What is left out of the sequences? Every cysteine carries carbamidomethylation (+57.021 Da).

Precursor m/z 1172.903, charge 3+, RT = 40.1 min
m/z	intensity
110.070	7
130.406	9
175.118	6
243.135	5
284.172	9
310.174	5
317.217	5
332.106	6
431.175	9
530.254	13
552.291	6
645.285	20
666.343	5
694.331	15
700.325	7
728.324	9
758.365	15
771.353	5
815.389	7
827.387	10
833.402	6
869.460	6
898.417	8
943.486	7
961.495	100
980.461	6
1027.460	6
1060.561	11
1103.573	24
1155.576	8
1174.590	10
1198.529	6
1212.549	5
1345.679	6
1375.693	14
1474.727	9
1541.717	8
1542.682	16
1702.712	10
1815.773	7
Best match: IESSSSHVAEGQTLDLNCLVSGQPHAQVTWHK at M+1
Probability correct: 80%
Other possibilities: IESSSSHVAEGQTLDLN(deam)CLVSGQPHAQVTWHK (5%)
The 1 Da shift has two readings: isotope or deamidation.
From protein: Basement membrane-specific heparan sulfate proteoglycan core protein (HSPG2, A0AAA9TDR0)
Matched peaks for the first candidate:
110.070 → Imm-H
243.135 → b2
284.172 → y2
552.291 → y9²⁺
700.325 → a7
728.324 → b7
771.353 → b15²⁺
827.387 → b8
869.460 → y7
898.417 → b9
1027.460 → b10
1103.573 → y9
1212.549 → b12
1375.693 → y12
1474.727 → y13
1541.717 → b15

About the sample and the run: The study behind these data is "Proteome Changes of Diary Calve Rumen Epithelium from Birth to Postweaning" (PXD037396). Sample from Bos taurus. The study follows how the rumen epithelium of dairy calves changes in protein make-up from birth to after weaning. Male Holstein calves were sampled at day 0, 30, 60 and 90 of age, five per age. Their rumen epithelium was profiled by label-free shotgun proteomics. Proteolysis was carried out with trypsin. Acquisition: HCD on Q Exactive HF.